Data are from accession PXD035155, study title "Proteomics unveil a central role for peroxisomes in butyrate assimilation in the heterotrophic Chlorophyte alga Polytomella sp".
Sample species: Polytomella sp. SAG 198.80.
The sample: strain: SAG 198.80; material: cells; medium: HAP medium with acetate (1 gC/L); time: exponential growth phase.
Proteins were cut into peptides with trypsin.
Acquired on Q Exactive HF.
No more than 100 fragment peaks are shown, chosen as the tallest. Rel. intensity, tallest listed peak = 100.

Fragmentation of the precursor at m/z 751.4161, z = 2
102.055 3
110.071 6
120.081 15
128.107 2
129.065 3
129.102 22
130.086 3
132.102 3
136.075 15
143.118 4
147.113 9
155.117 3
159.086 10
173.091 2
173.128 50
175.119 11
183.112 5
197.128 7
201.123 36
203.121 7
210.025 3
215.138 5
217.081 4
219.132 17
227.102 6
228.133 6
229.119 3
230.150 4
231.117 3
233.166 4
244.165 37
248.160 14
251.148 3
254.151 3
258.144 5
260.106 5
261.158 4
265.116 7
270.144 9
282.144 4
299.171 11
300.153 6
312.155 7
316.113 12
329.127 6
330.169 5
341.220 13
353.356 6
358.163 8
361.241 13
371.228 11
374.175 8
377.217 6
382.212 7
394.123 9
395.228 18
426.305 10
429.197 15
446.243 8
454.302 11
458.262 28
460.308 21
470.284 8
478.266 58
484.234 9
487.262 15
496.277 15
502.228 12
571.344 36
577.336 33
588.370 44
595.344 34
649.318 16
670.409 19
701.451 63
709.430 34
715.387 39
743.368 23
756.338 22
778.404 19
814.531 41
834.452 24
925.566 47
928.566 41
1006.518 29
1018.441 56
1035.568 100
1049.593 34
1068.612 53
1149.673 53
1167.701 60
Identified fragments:
y(1): 147.11
y(2): 248.16
y(3): 361.24
y(4): 460.31
y(6): 588.37
y(7): 701.45
y(8): 814.53
b(3): 300.15
b(4): 429.20
y(1)-H2O: 129.10
y(1)-NH3: 130.09
y(2)-H2O: 230.15
y(6)-NH3: 571.34
y(9)-NH3: 925.57
b(3)-H2O: 282.14
a(2): 143.12
immonium E: 102.06
Candidate: LGEEMQLLGAVITK
Chance of being right: 0.99
Chemical formula: C66H116N16O21S
Calculated mass: 1500.8222 Da
Bonds covered: 9 of 13
Protein match: ATP-dependent (S)-NAD(P)H-hydrate dehydratase (PPAR00522_LOCUS1910, A0A7S0YE54)
Protein positions: 288-301
Residues the ladder does not order: L1-E3, M5-Q6, G9-A10